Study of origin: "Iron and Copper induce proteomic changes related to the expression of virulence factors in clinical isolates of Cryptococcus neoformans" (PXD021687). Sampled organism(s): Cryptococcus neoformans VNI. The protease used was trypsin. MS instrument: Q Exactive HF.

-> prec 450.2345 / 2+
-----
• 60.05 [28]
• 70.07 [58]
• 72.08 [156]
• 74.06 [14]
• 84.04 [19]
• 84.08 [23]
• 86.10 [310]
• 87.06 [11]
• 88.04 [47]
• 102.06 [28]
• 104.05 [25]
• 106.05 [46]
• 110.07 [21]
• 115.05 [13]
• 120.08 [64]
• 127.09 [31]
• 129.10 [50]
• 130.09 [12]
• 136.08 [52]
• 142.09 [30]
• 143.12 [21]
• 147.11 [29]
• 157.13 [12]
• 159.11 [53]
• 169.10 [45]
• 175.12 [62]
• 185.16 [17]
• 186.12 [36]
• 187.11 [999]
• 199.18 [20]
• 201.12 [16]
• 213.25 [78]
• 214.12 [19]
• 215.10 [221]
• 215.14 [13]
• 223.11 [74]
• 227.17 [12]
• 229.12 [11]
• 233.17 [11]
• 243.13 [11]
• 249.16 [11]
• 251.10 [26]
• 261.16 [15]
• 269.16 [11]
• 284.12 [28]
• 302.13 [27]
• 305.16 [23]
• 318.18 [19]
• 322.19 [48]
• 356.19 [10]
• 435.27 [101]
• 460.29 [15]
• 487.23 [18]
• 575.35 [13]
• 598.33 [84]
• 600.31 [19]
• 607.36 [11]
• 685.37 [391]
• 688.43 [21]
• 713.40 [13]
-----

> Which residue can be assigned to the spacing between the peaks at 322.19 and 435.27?
Observed difference: 113.08. Matching residue: leucine or isoleucine (L/I). Residue mass: 113.08.

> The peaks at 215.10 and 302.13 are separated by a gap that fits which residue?
Delta = 87.03; match: serine (S) (residue mass 87.03).

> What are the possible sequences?
DVSYIFR (prob. 95%)

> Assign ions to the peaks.
S immonium at 60.05; V immonium at 72.08; L/I immonium at 86.10; a1 at 88.04; F immonium at 120.08; Y immonium at 136.08; y1 at 175.12; a2 at 187.11; b2 at 215.10; int SY-28 at 223.11; int SY at 251.10; b3-18 at 284.12; b3 at 302.13; y2-17 at 305.16; y2 at 322.19; y3 at 435.27; y4 at 598.33; y5 at 685.37